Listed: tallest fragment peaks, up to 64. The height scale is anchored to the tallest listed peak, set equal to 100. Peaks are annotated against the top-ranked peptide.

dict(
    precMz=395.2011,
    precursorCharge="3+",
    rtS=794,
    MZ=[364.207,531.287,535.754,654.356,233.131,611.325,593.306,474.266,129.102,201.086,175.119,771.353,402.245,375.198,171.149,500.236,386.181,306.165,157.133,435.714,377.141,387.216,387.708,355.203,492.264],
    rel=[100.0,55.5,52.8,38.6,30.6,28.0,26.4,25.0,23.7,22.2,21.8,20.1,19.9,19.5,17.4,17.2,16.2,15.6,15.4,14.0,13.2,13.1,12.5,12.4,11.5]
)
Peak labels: 175.119 [y1 +R] | 375.198 [y3 +AE] | 474.266 [y4 +V] | 611.325 [y5 +H] | 306.165 [y5++] | 771.353 [y6 +C[Carbamidomethyl]] | 386.181 [y6++] | 435.714 [y7++ +V] | 500.236 [y8++ +E] | 535.754 [y9++ +A] | 157.133 [a2] | 201.086 [internal AE]
Putative IDs:
  IAEVC[Carbamidomethyl]HVAER (confident)
PTMs: carbamidomethylation on C5
Calculated mass: 1182.5815 Da
Share of listed intensity explained: 42%
Cleavages seen: 8 of 9
Order not shown by the fragments: A8-E9

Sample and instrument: Recorded for this sample: material: biological traces on historical clothing; extract: SDS-PAGE single band, trypsin digest. Protease used: trypsin. Measured on Orbitrap Astral.